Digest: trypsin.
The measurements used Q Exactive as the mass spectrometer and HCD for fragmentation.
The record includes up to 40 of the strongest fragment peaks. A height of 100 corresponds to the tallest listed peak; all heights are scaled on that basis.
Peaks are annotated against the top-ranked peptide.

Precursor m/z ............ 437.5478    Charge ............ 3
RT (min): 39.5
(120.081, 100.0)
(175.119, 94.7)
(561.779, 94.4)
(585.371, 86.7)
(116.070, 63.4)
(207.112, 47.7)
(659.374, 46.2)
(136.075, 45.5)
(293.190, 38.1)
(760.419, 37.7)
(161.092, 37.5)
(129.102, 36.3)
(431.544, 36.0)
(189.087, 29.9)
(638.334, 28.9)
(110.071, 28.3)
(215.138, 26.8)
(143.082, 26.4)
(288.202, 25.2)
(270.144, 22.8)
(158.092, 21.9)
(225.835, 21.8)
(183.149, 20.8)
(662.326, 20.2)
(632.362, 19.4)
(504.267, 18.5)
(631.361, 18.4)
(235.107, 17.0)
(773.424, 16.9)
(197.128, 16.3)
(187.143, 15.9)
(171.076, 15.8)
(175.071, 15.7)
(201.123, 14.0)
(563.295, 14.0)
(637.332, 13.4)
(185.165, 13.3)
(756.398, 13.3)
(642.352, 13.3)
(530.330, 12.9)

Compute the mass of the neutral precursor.
1309.622 Da = 3 × (m/z − 1.00728).

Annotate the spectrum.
{"175.119": "y1 +R", "773.424": "y6", "504.267": "y8(2+) +SF", "561.779": "y9(2+) +D", "189.087": "b2 +ST", "158.092": "y1-17", "642.352": "y5-17", "756.398": "y6-17", "171.076": "b2-18", "161.092": "a2", "431.544": "precursor-18(3+)", "207.112": "int SF-28", "235.107": "int SF", "120.081": "imm(F)"}

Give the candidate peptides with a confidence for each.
{"STDSFNNELKR": "99%"}

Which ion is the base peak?
The ion imm(F) accounts for m/z 120.081: the immonium ion of phenylalanine.

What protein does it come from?
SWI/SNF-related matrix-associated actin-dependent regulator of chromatin subfamily E member 1 (SMARCE1, Q969G3), residues 262 to 272.

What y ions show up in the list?
y1, y6, y8 and y9.

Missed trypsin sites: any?
Uncut after K10; total 1.